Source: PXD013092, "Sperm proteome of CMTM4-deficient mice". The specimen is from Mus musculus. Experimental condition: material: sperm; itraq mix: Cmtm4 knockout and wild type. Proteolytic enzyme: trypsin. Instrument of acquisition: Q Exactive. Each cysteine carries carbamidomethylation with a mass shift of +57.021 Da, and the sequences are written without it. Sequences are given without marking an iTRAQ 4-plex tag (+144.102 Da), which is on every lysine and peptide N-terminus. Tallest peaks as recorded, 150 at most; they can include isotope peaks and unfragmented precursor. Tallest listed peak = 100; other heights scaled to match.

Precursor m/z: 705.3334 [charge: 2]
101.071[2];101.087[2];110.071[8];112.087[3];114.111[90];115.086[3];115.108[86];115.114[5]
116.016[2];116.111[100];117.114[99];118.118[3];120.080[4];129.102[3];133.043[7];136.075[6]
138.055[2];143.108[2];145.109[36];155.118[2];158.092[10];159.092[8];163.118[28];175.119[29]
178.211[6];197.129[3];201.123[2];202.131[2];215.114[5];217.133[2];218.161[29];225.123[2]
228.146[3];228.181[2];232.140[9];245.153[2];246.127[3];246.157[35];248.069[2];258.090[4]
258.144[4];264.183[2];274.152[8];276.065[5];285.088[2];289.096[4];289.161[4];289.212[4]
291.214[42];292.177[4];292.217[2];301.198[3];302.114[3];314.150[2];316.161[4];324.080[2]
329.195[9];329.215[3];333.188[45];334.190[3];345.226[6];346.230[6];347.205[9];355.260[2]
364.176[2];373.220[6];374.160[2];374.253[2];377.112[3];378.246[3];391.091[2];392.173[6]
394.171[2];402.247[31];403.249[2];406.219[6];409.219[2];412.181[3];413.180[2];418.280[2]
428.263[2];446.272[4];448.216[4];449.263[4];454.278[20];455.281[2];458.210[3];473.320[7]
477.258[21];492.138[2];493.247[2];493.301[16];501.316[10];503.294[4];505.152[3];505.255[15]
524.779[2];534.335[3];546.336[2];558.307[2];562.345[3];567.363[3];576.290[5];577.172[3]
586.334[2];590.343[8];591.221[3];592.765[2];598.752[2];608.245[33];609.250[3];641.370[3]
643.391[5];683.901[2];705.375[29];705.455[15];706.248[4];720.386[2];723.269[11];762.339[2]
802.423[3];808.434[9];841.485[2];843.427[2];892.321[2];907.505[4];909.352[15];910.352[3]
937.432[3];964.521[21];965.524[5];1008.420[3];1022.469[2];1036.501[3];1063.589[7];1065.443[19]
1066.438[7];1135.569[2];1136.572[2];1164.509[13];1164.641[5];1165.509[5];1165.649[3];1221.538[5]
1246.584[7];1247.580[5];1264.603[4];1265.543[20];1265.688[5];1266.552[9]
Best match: TVGVWDCDTGR
Match confidence: almost certain, 99%
Modifications: only the fixed ones
Formula: C56[13C]3H92N17[15N]O20S
Share of listed intensity explained: 58%
Bonds covered: 10 of 10
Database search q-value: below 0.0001
From protein: WD repeat-containing protein 41 (Wdr41, Q3UDP0)
Protein positions: 114-124
Organism: Mus musculus
Order not shown by the fragments: none
Fragment ions:
116.111,tag reporter
117.114,tag reporter
114.111,tag reporter
115.108,tag reporter
333.188,y3
145.109,cleaved tag
246.157,b1
608.245,y5
402.247,b3
218.161,a1
175.119,y1
1065.443,y9
909.352,y7
1164.509,y10
723.269,y6
501.316,b4
158.092,y1-NH3
232.140,y2
159.092,imm. W
133.043,imm. C(cam)
473.320,a4
1066.438,y9 isotope
345.226,b2
115.114,tag reporter
1165.509,y10 isotope
215.114,y2-NH3
316.161,y3-NH3
448.216,y4
1008.420,y8
591.221,y5-NH3
609.250,y5 isotope
802.423,b6
334.190,y3 isotope
112.087,imm. R-NH3
577.172,internal-WDCD
377.112,internal-CDT
118.118,tag reporter isotope
910.352,y7 isotope
391.091,internal-DCD
374.253,a3
892.321,y7-NH3
492.138,internal-DCDT
403.249,b3 isotope